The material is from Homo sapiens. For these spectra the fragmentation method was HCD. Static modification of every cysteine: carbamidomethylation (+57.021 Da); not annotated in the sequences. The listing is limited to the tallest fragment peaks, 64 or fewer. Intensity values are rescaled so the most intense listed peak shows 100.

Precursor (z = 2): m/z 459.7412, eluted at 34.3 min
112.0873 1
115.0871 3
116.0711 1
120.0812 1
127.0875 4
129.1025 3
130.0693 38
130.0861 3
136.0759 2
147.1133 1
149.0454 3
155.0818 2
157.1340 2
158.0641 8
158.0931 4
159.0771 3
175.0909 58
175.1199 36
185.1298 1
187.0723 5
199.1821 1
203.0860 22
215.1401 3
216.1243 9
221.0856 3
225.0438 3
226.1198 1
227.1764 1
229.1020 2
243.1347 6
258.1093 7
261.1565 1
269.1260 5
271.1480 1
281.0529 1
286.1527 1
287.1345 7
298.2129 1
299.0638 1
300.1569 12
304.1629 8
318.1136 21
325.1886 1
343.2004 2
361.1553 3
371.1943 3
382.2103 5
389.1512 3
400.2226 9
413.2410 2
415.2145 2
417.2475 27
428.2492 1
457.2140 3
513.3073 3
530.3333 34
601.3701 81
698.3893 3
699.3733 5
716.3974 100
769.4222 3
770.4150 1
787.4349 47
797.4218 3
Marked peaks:
112.0873	immonium R-NH3
157.1340	int. AL-CO
158.0931	y1-NH3
159.0771	int. AD-CO
175.0909	a2
175.1199	y1
185.1298	int. AL
187.0723	int. AD
199.1821	int. LL-CO
203.0860	b2
215.1401	int. LE-CO
227.1764	int. LL
243.1347	int. LE
258.1093	int. ADA
286.1527	y2-H2O
287.1345	y2-NH3
298.2129	int. ALL
300.1569	int. DAL
304.1629	y2
318.1136	b3
361.1553	a4
371.1943	int. ADAL
389.1512	b4
400.2226	y3-NH3
413.2410	int. DALL
417.2475	y3
513.3073	y4-NH3
530.3333	y4
601.3701	y5
698.3893	y6-H2O
699.3733	y6-NH3
716.3974	y6
769.4222	y7-H2O
770.4150	y7-NH3
787.4349	y7
Plausible peptides:
#1 MADALLER, 0.99
Theoretical neutral mass: 917.4641 Da | Error: +4.1 ppm | Protein: Serine hydroxymethyltransferase, mitochondrial (SHMT2, P34897) | Location: 361-368 | Stretches of unproven order: none